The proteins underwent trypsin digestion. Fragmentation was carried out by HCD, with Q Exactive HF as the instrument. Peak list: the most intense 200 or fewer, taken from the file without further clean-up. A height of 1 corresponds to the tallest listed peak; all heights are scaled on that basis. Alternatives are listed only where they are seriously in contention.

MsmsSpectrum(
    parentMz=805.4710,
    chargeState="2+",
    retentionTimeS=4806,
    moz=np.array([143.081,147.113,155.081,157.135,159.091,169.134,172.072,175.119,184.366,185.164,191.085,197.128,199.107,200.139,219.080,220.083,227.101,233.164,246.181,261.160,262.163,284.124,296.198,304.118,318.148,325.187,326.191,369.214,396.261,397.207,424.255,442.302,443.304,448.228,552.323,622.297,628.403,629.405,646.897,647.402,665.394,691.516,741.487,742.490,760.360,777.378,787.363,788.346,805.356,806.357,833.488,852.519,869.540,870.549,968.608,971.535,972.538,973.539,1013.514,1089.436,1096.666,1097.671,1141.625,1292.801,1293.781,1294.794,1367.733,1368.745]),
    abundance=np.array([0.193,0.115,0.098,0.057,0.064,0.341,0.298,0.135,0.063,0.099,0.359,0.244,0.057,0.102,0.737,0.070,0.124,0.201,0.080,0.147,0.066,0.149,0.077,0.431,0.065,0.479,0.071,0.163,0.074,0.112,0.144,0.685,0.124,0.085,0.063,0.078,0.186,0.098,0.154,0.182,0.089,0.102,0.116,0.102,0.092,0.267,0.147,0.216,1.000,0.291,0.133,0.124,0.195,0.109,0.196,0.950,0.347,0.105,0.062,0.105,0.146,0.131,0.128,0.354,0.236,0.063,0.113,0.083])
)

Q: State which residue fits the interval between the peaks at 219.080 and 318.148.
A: The gap is 99.068, which matches valine (V), residue mass 99.068.

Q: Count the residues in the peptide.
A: A total of 15 residues.

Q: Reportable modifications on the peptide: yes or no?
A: No, none to report.

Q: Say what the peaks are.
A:
147.113 → y1 +K
246.181 → y2 +V
442.302 → y4 +PV
628.403 → y6 +SV
741.487 → y7 +L
869.540 → y8 +Q
968.608 → y9 +V
1096.666 → y10 +Q
1292.801 → y12 +PV
646.897 → y12²⁺
219.080 → b2 +SM
318.148 → b3 +V
852.519 → y8-NH3
191.085 → a2
296.198 → int VPV
325.187 → int PVQ
424.255 → int VPVQ
665.394 → int PVQVQL
220.083 → b2 iso1
326.191 → int PVQ iso1
443.304 → y4 iso1
629.405 → y6 iso1
647.402 → y12²⁺ iso1
742.490 → y7 iso1
870.549 → y8 iso1
1097.671 → y10 iso1

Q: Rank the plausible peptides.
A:
- SMVPVQVQLSVPVVK (confident)